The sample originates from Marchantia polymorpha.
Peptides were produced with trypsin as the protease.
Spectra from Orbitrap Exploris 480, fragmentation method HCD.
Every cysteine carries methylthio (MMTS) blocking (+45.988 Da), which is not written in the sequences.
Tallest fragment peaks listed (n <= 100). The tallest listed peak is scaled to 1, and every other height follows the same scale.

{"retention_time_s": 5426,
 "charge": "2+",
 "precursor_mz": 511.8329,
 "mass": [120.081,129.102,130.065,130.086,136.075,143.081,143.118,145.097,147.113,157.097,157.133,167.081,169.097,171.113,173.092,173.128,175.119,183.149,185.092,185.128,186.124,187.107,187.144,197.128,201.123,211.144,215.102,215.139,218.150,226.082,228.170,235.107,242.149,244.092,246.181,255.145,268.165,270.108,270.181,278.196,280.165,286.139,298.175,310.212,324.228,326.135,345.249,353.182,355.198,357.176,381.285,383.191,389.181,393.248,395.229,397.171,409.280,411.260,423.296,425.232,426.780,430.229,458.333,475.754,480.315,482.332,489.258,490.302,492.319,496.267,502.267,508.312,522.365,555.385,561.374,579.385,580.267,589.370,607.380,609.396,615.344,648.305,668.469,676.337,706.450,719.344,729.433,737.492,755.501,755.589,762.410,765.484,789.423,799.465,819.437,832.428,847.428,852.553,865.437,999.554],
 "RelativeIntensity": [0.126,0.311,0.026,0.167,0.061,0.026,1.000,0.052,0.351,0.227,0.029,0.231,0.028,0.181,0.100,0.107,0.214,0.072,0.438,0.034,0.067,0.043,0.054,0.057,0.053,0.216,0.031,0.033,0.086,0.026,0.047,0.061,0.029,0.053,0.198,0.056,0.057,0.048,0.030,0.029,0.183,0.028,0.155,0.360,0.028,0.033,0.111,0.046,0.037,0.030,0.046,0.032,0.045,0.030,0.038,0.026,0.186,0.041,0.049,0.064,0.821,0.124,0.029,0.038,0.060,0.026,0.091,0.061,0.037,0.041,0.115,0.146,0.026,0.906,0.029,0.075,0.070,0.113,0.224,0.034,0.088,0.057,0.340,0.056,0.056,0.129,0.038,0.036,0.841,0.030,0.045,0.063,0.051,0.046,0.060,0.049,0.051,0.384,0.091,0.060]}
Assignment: GLPSLPLVVK (0.99)
PTMs: none; Molecular formula: C49H87N11O12; Calculated mass: 1021.6536 Da; Bond coverage: 8 of 9; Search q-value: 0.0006; Stretches of unproven order: G1-L2
Peak labels: y1 147.113, y2 246.181, y3 345.249, y4 458.333, y5 555.385, y5++ 278.196, y6 668.469, y7 755.501, y8 852.553, y8++ 426.780, b2 171.113, b3 268.165, b4 355.198, y1-H2O 129.102, y1-NH3 130.086, y2-H2O 228.170, y7-H2O 737.492, a2 143.118, int. PS-CO 157.097, int. PS-H2O 167.081, int. SL-CO 173.128, int. LP-CO 183.149, int. PS 185.092, int. SL 201.123, int. LP 211.144, int. LPS-H2O 280.165, int. LPS 298.175, int. PLV 310.212, int. LPL 324.228, int. PSLP 395.229, int. PLVV 409.280, int. LPSL 411.260, int. LPLV 423.296, int. PSLPL 508.312, int. PSLPLV 607.380